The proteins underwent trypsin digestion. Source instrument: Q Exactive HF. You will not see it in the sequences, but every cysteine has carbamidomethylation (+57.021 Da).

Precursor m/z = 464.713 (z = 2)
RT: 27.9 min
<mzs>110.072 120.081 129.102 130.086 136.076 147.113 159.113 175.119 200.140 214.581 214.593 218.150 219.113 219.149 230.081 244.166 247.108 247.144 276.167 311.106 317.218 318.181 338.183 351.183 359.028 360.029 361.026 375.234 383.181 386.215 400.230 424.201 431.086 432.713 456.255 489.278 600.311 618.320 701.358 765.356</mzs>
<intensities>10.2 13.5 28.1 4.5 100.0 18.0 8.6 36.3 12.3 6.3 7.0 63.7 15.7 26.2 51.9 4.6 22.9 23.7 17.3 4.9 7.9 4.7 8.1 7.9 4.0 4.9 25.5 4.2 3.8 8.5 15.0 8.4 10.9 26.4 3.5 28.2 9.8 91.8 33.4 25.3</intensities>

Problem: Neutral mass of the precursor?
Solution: Evaluating 2 × (m/z − 1.00728) gives 927.411 Da.

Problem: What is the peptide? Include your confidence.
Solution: {"YM[Oxidation]ENVTR": "high, 99%"}

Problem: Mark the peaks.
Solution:
imm Y 136.076
y5 618.320
y1 175.119
y6-64 701.358
y4 489.278
prec-64(2+) 432.713
y6 765.356
b2-64 247.108
y2 276.167
y5-18 600.311
y6-64(2+) 351.183
b2 311.106
y3 375.234
y6(2+) 383.181

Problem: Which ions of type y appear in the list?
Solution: y1, y2, y3, y4, y5 and y6.